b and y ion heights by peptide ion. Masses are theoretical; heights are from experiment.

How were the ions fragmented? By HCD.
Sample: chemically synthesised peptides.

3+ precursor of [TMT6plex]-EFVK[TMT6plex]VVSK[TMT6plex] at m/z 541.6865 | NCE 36
1) 359.21 = 67 [b1]
2) 376.28 = 43 [y1]
3) 463.31 = 92 [y2]
4) 481.81 = 66 [b4++]
5) 506.28 = 47 [b2]
6) 509.85 = 51 [y5++]
7) 531.34 = 84 [b5++]
8) 559.39 = 43 [y6++]
9) 562.38 = 83 [y3]
10) 580.88 = 78 [b6++]
11) 605.35 = 36 [b3]
12) 624.39 = 25 [b7++]
13) 632.92 = 100 [y7++]
14) 661.44 = 59 [y4]
15) 1018.70 = 5 [y5]
16) 1061.68 = 6 [b5]
17) 1160.74 = 7 [b6]

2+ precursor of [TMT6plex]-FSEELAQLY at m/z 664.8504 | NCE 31
1) 182.08 = 14 [y1]
2) 295.17 = 19 [y2]
3) 377.24 = 3 [b1]
4) 464.27 = 1 [b2]
5) 593.31 = 10 [b3]
6) 722.36 = 100 [b4]
7) 835.44 = 95 [b5]
8) 906.48 = 79 [b6]
9) 1034.54 = 88 [b7]
10) 1147.62 = 3 [b8]

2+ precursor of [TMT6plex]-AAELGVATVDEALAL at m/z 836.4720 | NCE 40
1) 132.10 = 3 [y1]
2) 203.14 = 4 [y2]
3) 301.21 = 6 [b1]
4) 372.24 = 5 [b2]
5) 501.29 = 21 [b3]
6) 614.37 = 21 [b4]
7) 671.39 = 100 [b5]
8) 770.46 = 64 [b6]
9) 841.50 = 44 [b7]
10) 942.55 = 18 [b8]
11) 1041.61 = 3 [b9]
12) 1156.64 = 6 [b10]
13) 1285.68 = 3 [b11]

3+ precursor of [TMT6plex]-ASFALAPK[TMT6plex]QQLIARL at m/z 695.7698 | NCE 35
1) 288.20 = 10 [y2]
2) 301.21 = 43 [b1]
3) 359.24 = 14 [y3]
4) 388.24 = 29 [b2]
5) 472.32 = 14 [y4]
6) 535.31 = 33 [b3]
7) 585.41 = 10 [y5]
8) 606.34 = 76 [b4]
9) 622.89 = 29 [b8++]
10) 648.42 = 100 [y9++]
11) 683.94 = 43 [y10++]
12) 686.92 = 29 [b9++]
13) 713.47 = 10 [y6]
14) 719.43 = 71 [b5]
15) 740.48 = 19 [y11++]
16) 750.95 = 38 [b10++]
17) 776.00 = 19 [y12++]
18) 790.47 = 57 [b6]
19) 807.49 = 38 [b11++]
20) 841.53 = 14 [y7]
21) 849.54 = 14 [y13++]
22) 864.03 = 19 [b12++]
23) 893.05 = 24 [y14++]
24) 899.55 = 14 [b13++]
25) 1295.84 = 29 [y9]
26) 1366.87 = 14 [y10]

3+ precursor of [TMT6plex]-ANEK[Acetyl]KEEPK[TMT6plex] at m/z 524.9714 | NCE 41
1) 237.17 = 10 [y2++]
2) 301.21 = 6 [b1]
3) 376.28 = 43 [y1]
4) 415.25 = 12 [b2]
5) 430.26 = 4 [y5++]
6) 473.33 = 100 [y2]
7) 486.27 = 21 [b6++]
8) 544.29 = 30 [b3]
9) 550.79 = 6 [b7++]
10) 602.37 = 12 [y3]
11) 714.40 = 34 [b4]
12) 731.41 = 30 [y4]
13) 842.49 = 3 [b5]
14) 859.51 = 5 [y5]

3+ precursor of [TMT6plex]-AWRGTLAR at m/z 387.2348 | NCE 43
1) 175.12 = 100 [y1]
2) 230.65 = 3 [y4++]
3) 246.16 = 19 [y2]
4) 301.21 = 53 [b1]
5) 322.20 = 7 [b3++]
6) 337.21 = 4 [y6++]
7) 359.24 = 18 [y3]
8) 401.23 = 13 [b5++]
9) 430.25 = 9 [y7++]
10) 460.29 = 12 [y4]
11) 487.29 = 13 [b2]
12) 493.29 = 3 [b7++]
13) 517.31 = 39 [y5]
14) 801.46 = 3 [b5]

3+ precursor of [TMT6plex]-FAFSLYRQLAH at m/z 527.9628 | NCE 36
1) 156.08 = 100 [y1]
2) 227.11 = 12 [y2]
3) 377.24 = 6 [b1]
4) 448.28 = 11 [b2]
5) 557.82 = 20 [b7++]
6) 595.34 = 10 [b3]
7) 603.32 = 1 [y10++]
8) 621.85 = 35 [b8++]
9) 624.36 = 3 [y5]
10) 678.39 = 60 [b9++]
11) 682.38 = 13 [b4]
12) 713.91 = 58 [b10++]
13) 787.42 = 6 [y6]
14) 795.46 = 8 [b5]
15) 900.51 = 2 [y7]
16) 958.52 = 3 [b6]
17) 987.54 = 3 [y8]
18) 1134.61 = 1 [y9]
19) 1205.64 = 1 [y10]
20) 1242.68 = 2 [b8]

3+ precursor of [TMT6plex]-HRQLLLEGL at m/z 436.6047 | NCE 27
1) 132.10 = 22 [y1]
2) 189.12 = 24 [y2]
3) 382.74 = 7 [b4++]
4) 439.28 = 36 [b5++]
5) 495.82 = 47 [b6++]
6) 560.35 = 100 [b7++]
7) 588.86 = 92 [b8++]
8) 877.56 = 2 [b5]

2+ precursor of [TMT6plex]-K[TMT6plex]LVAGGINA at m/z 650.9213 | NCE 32
1) 204.10 = 24 [y2]
2) 317.18 = 3 [y3]
3) 431.22 = 2 [y5]
4) 435.81 = 28 [b4++]
5) 464.32 = 18 [b5++]
6) 492.83 = 86 [b6++]
7) 502.26 = 2 [y6]
8) 549.38 = 86 [b7++]
9) 587.43 = 8 [b1]
10) 606.40 = 100 [b8++]
11) 700.51 = 7 [b2]
12) 799.58 = 11 [b3]
13) 870.62 = 11 [b4]
14) 927.64 = 6 [b5]
15) 984.66 = 17 [b6]
16) 1097.74 = 13 [b7]

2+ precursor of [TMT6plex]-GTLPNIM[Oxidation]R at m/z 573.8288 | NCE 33
1) 175.12 = 100 [y1]
2) 287.19 = 15 [b1]
3) 322.15 = 3 [y2]
4) 388.24 = 14 [b2]
5) 435.24 = 1 [y3]
6) 501.32 = 59 [b3]
7) 646.33 = 5 [y5]
8) 712.42 = 29 [b5]
9) 825.50 = 17 [b6]
10) 972.54 = 3 [b7]

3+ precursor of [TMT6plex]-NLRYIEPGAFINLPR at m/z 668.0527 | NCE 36
1) 175.12 = 12 [y1]
2) 272.17 = 16 [y2]
3) 306.70 = 1 [y5++]
4) 307.20 = 23 [b3++]
5) 344.21 = 7 [b1]
6) 385.26 = 5 [y3]
7) 388.73 = 5 [b4++]
8) 445.28 = 11 [b5++]
9) 457.30 = 8 [b2]
10) 492.78 = 16 [y9++]
11) 499.30 = 17 [y4]
12) 509.80 = 70 [b6++]
13) 558.32 = 5 [b7++]
14) 586.83 = 13 [b8++]
15) 612.38 = 18 [y5]
16) 613.40 = 5 [b3]
17) 622.35 = 36 [b9++]
18) 695.38 = 3 [y12++]
19) 695.89 = 59 [b10++]
20) 752.43 = 26 [b11++]
21) 759.45 = 48 [y6]
22) 773.43 = 2 [y13++]
23) 776.46 = 1 [b4]
24) 809.45 = 57 [b12++]
25) 829.97 = 5 [y14++]
26) 830.49 = 13 [y7]
27) 865.99 = 8 [b13++]
28) 887.51 = 31 [y8]
29) 889.55 = 4 [b5]
30) 914.52 = 6 [b14++]
31) 984.56 = 100 [y9]
32) 1018.59 = 14 [b6]
33) 1113.61 = 13 [y10]
34) 1172.66 = 2 [b8]
35) 1226.69 = 7 [y11]
36) 1243.70 = 6 [b9]
37) 1389.75 = 9 [y12]
38) 1390.77 = 10 [b10]
39) 1503.85 = 1 [b11]
40) 1617.90 = 2 [b12]

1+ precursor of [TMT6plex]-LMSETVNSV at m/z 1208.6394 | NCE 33
1) 319.16 = 2 [y3]
2) 343.25 = 56 [b1]
3) 474.29 = 49 [b2]
4) 561.33 = 28 [b3]
5) 690.37 = 78 [b4]
6) 791.42 = 100 [b5]
7) 890.49 = 47 [b6]
8) 1004.53 = 36 [b7]
9) 1091.56 = 14 [b8]

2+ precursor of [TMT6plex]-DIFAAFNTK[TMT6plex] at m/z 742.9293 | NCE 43
1) 345.20 = 100 [b1]
2) 376.28 = 22 [y1]
3) 458.28 = 39 [b2]
4) 477.32 = 16 [y2]
5) 591.37 = 13 [y3]
6) 605.35 = 37 [b3]
7) 676.39 = 34 [b4]
8) 738.43 = 12 [y4]
9) 747.42 = 25 [b5]
10) 809.47 = 10 [y5]
11) 880.51 = 8 [y6]
12) 894.49 = 7 [b6]
13) 1008.54 = 5 [b7]
14) 1027.58 = 6 [y7]
15) 1109.58 = 1 [b8]
16) 1140.66 = 3 [y8]